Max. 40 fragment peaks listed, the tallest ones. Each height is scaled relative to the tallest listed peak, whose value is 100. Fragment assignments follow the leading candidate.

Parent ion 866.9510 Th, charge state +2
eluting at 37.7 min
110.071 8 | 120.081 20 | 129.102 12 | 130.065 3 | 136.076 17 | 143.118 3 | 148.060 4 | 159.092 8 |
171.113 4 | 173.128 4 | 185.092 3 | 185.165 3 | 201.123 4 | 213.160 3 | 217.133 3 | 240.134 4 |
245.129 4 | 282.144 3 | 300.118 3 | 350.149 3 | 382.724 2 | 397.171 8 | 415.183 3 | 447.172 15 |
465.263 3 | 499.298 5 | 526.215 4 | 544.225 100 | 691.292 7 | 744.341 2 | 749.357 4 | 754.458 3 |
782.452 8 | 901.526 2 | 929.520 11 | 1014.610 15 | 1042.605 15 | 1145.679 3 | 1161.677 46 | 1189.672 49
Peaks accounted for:
| m/z | ion |
|---|---|
| 148.060 | y1 |
| 447.172 | y4 |
| 544.225 | y5 |
| 691.292 | y6 |
| 499.298 | b5 |
| 782.452 | b8 |
| 929.520 | b9 |
| 465.263 | b9++ |
| 1042.605 | b10 |
| 1189.672 | b11 |
| 526.215 | y5-H2O |
| 382.724 | b8-H2O++ |
| 754.458 | a8 |
| 901.526 | a9 |
| 1014.610 | a10 |
| 1161.677 | a11 |
| 143.118 | int VA-CO |
| 171.113 | int VA |
| 173.128 | int TV-CO |
| 185.092 | int PS |
| 201.123 | int TV |
| 217.133 | int FP-CO |
| 240.134 | int AAP |
| 245.129 | int FP |
| 282.144 | int PPS |
| 300.118 | int PSD |
| 397.171 | int PPSD |
| 120.081 | imm F |
Sequences that fit: {"RTVAAPSVFIFPPSDE": "high, 90%"}
Mods: none; Molecular formula: C80H121N19O24; Precursor error: +2.5 ppm; Explained intensity: 84%; Bonds covered: 7 of 15; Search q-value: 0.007; Organism: Homo sapiens; Neutral mass: 1731.887 Da; Cleavage: one end was not made by the enzyme; Order not fixed by the main ion series: R1-A5, P6-V8, P13-D15

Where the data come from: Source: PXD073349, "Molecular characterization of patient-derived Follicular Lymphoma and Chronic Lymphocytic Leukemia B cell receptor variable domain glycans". Source species: Homo sapiens. Conditions of this sample: material: B cell receptor immunoglobulin (gel band); isotype: IgG. Protein digestion was performed with trypsin. Mass spectrometer: Orbitrap Exploris 480.